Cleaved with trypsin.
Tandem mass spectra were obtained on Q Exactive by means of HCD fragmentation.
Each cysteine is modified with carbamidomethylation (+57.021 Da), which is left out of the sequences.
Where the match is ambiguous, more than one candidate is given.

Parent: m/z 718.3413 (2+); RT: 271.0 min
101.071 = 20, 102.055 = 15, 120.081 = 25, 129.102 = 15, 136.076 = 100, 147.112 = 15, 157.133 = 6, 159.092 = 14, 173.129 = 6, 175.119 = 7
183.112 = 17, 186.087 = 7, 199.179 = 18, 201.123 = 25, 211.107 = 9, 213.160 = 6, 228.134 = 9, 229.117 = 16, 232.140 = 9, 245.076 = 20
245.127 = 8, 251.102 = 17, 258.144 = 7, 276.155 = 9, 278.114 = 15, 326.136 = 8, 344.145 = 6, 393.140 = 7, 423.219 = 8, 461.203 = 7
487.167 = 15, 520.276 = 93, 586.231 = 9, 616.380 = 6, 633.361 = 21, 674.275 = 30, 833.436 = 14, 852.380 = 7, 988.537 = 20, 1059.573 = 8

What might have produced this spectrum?
1) (pyro)-QVDYNAEIPFEK	0.99

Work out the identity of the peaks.
* 101.07 = immonium Q
* 102.06 = immonium E
* 120.08 = immonium F
* 129.10 = y1-H2O
* 136.08 = immonium Y
* 147.11 = y1
* 183.11 = a2
* 186.09 = NA internal
* 211.11 = b2
* 245.13 = PF internal
* 258.14 = y2-H2O
* 276.16 = y2
* 278.11 = YN internal
* 326.14 = b3
* 393.14 = DYN internal
* 423.22 = y3
* 520.28 = y4
* 633.36 = y5
* 674.28 = b6
* 833.44 = y7

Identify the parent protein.
Uncharacterized protein (TRIADDRAFT_37778, B3RX31, Trichoplax adhaerens), residues 205 to 216.

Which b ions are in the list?
b2, b3 and b6.

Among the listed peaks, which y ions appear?
y1, y2, y3, y4, y5 and y7.

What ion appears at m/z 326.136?
m/z 326.136, ion b3, the first 3 residues (QVD), charge 1+.